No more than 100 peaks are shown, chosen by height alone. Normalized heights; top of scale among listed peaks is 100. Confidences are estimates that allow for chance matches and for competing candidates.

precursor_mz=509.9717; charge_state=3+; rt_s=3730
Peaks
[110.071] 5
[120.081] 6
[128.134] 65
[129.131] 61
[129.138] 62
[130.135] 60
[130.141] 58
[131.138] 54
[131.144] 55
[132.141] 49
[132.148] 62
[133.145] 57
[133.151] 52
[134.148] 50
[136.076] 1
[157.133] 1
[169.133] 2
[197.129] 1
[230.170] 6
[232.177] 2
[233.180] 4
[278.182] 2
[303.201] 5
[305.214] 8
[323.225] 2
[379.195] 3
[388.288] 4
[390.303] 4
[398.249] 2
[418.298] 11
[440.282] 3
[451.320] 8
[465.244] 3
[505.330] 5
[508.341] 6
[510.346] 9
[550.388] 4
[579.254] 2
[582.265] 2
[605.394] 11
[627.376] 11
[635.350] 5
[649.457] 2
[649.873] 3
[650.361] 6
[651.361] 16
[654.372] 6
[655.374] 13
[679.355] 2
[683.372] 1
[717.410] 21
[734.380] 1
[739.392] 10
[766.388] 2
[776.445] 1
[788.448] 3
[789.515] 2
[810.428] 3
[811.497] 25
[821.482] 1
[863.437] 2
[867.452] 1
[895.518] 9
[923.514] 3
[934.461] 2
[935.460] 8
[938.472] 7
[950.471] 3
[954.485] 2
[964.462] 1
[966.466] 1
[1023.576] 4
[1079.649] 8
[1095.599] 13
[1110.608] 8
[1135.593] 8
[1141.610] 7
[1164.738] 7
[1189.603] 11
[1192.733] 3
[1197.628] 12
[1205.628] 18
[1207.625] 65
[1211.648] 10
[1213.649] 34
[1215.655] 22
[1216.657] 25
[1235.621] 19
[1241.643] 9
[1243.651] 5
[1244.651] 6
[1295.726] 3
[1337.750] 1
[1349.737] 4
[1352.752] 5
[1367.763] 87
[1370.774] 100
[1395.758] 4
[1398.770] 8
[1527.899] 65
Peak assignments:
128.13 reporter
129.13 reporter
129.14 reporter
130.14 reporter
130.14 reporter
131.14 reporter
131.14 reporter
132.14 reporter
132.15 reporter
133.15 reporter
133.15 reporter
134.15 reporter
303.20 y3^2
305.21 intact tag
390.30 a1
418.30 b1
451.32 y1
505.33 b2
508.34 y2
605.39 y3
739.39 b4
789.52 y5
810.43 b5
895.52 a6
923.51 b6
1023.58 y7
1110.61 y8
1527.90 prec
Sequences that fit:
1. (+304.21)-LSPDAIPGK(+304.21) with a sodium ion in place of a proton (+21.982 Da) (unlocalised): 0.40

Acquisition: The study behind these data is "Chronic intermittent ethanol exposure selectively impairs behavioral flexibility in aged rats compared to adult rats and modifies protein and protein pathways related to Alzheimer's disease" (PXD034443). Taxon: Rattus norvegicus. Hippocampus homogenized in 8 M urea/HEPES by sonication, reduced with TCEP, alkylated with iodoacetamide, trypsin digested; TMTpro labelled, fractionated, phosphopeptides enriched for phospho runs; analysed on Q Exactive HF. Sample details: material: hippocampus; time: aged (70 weeks old at start); tmt mix: ethanol gavage and water gavage rats; fraction: 8. The protein sample was treated with trypsin for digestion. Acquired on Q Exactive HF.